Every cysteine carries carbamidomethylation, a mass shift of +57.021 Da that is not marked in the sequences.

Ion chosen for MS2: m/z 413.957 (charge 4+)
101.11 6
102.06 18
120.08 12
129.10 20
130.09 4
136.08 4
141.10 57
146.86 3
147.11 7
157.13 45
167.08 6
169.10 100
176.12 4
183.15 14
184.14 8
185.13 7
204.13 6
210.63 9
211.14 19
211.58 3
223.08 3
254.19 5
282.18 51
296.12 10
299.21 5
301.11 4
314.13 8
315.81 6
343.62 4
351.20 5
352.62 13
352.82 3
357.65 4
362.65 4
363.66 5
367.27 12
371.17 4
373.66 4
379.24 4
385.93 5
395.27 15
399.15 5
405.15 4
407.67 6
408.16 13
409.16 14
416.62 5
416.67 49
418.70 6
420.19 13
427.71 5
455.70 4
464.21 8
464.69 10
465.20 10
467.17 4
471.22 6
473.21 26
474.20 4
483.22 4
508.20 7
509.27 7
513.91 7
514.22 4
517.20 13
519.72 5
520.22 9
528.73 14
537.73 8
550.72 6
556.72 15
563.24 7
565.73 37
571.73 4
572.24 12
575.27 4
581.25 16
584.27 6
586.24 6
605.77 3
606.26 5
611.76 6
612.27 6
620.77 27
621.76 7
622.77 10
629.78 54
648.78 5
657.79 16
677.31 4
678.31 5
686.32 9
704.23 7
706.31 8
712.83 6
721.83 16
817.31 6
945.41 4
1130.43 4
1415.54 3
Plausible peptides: not identified

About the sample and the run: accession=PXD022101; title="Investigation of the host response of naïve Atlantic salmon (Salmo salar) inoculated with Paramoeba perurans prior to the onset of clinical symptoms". Species of origin: Salmo salar. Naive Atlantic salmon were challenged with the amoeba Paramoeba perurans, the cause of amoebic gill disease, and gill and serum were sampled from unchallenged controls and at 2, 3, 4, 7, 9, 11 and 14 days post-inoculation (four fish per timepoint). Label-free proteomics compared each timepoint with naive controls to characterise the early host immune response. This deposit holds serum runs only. Sample conditions: material: blood serum. Digestion: trypsin. Instrument used: Q Exactive. Fragmentation used: HCD.